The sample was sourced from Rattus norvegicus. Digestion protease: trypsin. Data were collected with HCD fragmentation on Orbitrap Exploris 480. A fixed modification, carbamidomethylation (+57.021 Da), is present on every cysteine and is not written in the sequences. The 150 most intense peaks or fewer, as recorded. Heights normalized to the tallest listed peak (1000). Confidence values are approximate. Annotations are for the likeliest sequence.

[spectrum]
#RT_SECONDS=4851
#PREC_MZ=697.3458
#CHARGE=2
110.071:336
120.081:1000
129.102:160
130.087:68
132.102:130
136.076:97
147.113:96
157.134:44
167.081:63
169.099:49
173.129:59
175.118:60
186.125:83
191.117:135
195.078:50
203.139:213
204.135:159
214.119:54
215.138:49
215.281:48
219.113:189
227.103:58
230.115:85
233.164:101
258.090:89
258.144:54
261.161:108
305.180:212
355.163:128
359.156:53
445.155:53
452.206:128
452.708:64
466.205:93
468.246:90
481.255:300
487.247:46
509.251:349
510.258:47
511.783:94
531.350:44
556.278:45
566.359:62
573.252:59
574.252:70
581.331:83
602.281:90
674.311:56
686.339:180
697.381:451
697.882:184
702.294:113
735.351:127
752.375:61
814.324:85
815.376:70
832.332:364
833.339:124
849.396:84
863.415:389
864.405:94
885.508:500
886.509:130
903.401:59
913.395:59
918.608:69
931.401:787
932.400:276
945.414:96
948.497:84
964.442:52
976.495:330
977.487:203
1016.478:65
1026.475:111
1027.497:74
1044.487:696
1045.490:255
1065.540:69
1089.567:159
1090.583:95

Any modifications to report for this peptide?
Negative.

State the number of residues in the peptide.
Number of residues: 12.

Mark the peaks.
132.102  y1 +L
203.139  y2 +A
230.115  b2 +TQ
359.156  b3 +E
487.247  b4 +K
602.281  b5 +D
832.332  b7 +DD
931.401  b8 +V
466.205  b8++
1044.487  b9 +L
814.324  b7-H2O
913.395  b8-H2O
1026.475  b9-H2O
903.401  a8
445.155  DDDV internal
120.081  imm. F
833.339  b7 M+1
932.400  b8 M+1
1045.490  b9 M+1

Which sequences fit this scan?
{"TQEKDDDVLFAL": 0.99}

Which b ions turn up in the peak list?
b2, b3, b4, b5, b7, b8 and b9.